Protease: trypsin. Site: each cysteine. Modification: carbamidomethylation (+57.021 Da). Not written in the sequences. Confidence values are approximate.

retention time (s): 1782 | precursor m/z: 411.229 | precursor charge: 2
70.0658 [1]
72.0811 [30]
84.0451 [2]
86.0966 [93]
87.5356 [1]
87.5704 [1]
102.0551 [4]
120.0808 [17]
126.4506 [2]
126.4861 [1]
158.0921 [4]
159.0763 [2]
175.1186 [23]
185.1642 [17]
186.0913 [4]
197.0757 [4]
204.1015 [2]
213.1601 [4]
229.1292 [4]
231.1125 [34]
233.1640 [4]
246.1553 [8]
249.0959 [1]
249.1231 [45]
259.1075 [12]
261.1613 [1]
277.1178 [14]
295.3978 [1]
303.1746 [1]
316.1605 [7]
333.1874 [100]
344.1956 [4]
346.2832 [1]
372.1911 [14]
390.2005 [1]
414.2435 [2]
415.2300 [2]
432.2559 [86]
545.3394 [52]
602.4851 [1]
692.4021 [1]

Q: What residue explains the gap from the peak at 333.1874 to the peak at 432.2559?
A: Gap: 99.0685 | Match: valine (V) | Residue mass: 99.0684

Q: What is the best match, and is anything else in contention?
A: EFLVSAR (prob. 99%)

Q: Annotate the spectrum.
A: 72.08 imm. V; 84.05 imm. E-H2O; 86.10 imm. L/I; 102.06 a1; 120.08 imm. F; 158.09 y1-NH3; 159.08 internal-SA; 175.12 y1; 185.16 internal-LV-CO; 213.16 internal-LV; 229.13 y2-NH3; 233.16 internal-FL-CO; 246.16 y2; 249.12 a2; 259.11 b2-H2O; 261.16 internal-FL; 277.12 b2; 316.16 y3-NH3; 333.19 y3; 372.19 b3-H2O; 390.20 b3; 414.24 y4-H2O; 415.23 y4-NH3; 432.26 y4; 545.34 y5; 692.40 y6

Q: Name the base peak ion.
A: The peak at m/z 333.1874 is assigned to y3, which represents the last 3 residues (SAR), charge 1+.

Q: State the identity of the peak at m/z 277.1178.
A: For m/z 277.1178, the assignment is b2: the first 2 residues (EF), charge 1+.

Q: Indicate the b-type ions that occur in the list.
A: b2 and b3.

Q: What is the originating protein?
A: Uncharacterized protein (SMACR_08662, A0A8S8ZLD6), residues 342 to 348.